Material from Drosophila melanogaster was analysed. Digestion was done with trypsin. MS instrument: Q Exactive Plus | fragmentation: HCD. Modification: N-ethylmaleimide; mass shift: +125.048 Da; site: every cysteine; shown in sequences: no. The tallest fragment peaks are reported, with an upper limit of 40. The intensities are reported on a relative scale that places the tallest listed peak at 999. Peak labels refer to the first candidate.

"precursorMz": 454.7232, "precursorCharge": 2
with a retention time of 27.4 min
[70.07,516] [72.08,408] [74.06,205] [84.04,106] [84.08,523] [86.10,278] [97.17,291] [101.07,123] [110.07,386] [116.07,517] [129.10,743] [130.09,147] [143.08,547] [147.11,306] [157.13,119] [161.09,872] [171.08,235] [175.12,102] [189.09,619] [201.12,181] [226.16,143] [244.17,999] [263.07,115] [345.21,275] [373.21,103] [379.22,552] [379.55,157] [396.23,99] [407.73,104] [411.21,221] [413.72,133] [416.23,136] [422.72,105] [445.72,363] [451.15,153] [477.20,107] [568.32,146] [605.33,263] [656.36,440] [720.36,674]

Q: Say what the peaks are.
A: 70.07: imm. P; 74.06: imm. T; 84.08: imm. K-NH3; 86.10: imm. L/I; 129.10: y1-H2O; 130.09: y1-NH3; 147.11: y1; 161.09: a2; 171.08: b2-H2O; 189.09: b2; 226.16: y2-H2O; 244.17: y2; 263.07: internal DM[+15.9949]; 345.21: y3; 411.21: y7++; 422.72: p-CH4SO++; 445.72: p-H2O++; 451.15: b4; 477.20: internal TDM[+15.9949]I; 605.33: y5; 656.36: y6-CH4SO; 720.36: y6

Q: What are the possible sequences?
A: {"STDM[+15.9949]ITPK": 0.99}

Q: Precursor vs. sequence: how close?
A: The mass error is -0.3 ppm, as the calculated m/z is 454.7233.